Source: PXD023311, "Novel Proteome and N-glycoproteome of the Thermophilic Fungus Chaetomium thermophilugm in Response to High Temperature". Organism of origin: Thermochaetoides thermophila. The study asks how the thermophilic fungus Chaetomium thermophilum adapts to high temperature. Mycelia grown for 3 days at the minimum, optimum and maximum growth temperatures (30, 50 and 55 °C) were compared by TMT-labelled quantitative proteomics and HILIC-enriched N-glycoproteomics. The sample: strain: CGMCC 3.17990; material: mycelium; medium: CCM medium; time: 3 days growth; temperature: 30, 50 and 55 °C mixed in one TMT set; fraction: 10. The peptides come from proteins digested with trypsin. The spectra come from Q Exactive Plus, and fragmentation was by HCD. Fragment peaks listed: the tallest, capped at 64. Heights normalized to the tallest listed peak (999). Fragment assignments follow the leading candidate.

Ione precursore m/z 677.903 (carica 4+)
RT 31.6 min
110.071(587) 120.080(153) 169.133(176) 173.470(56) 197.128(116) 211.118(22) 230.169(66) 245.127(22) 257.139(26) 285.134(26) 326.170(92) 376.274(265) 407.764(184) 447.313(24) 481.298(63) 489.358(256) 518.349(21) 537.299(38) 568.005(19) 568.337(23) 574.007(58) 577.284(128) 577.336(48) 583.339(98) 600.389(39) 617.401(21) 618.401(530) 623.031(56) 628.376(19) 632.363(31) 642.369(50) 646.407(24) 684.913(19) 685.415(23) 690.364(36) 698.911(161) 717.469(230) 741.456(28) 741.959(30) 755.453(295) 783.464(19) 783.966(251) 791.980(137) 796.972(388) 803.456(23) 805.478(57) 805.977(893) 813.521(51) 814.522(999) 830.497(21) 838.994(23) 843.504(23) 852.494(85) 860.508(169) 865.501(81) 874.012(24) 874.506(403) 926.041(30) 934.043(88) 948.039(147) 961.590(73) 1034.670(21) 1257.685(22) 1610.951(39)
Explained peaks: immonium H 110.07; immonium F 120.08; internal PV-CO 169.13; internal PV 197.13; whole tag 230.17; internal FP 245.13; internal HF-CO 257.14; internal HF 285.13; internal PVE 326.17; y1+ 376.27; y5++ 407.76; y6++ 481.30; y2+ 489.36; b7++ 537.30; b3+ 577.28; b13+++ 583.34; y3-H2O+ 600.39; y3+ 618.40; b14+++ 632.36; b9++ 642.37; b4+ 690.36; b10++ 698.91; y4+ 717.47; b11++ 755.45; y18+++ 783.46; b12-H2O++ 796.97; b5+ 803.46; b12++ 805.98; y5+ 814.52; b13-H2O++ 865.50; b13++ 874.51; b14++ 948.04; y6+ 961.59; b12+ 1610.95
Likeliest peptide: (tmt)-MTDIINRPILLTHFPVEIK(tmt)
Confidence in the match: 99%
Close rivals: none
Calculated mass: 2707.5865 Da
Matched intensity: 82%
Taxon: Chaetomium thermophilum
Stretches of unproven order: T2-D3, N6-R7, P8-I9